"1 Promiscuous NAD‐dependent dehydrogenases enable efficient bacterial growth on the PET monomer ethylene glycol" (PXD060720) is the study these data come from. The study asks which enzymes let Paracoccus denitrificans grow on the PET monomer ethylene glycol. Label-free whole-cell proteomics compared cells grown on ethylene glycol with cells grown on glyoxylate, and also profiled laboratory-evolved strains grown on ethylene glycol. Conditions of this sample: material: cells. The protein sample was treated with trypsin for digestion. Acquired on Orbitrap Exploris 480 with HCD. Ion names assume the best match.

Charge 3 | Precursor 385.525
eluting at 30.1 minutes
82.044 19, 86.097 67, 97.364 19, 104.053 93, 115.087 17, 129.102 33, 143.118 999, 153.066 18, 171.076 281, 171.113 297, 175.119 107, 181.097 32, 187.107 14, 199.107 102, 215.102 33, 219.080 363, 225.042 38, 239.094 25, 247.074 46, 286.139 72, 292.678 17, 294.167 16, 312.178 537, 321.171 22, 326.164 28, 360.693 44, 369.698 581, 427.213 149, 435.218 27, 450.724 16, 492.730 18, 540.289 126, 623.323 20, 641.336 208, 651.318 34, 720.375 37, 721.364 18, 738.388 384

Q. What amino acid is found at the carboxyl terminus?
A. R, that is, arginine.

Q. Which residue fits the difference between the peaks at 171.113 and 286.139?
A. The interval measures 115.026 and matches aspartate (D), residue mass 115.027.

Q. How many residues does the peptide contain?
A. Residues: 10.

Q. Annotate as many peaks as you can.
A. 175.12 = y(1), 312.18 = y(2), 540.29 = y(4), 641.34 = y(5), 321.17 = y(5)^2, 738.39 = y(6), 369.70 = y(6)^2, 435.22 = y(7)^2, 492.73 = y(8)^2, 171.11 = b(2), 286.14 = b(3), 294.17 = y(2)-H2O, 623.32 = y(5)-H2O, 720.38 = y(6)-H2O, 721.36 = y(6)-NH3, 360.69 = y(6)-H2O^2, 143.12 = a(2), 181.10 = internal PT-H2O, 187.11 = internal VD-CO, 199.11 = internal PT, 215.10 = internal VD, 219.08 = internal DM-CO, 247.07 = internal DM, 86.10 = imm L/I, 104.05 = imm M

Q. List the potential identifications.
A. AVDMPTIDHR
ID confidence: 0.99
Could also be: -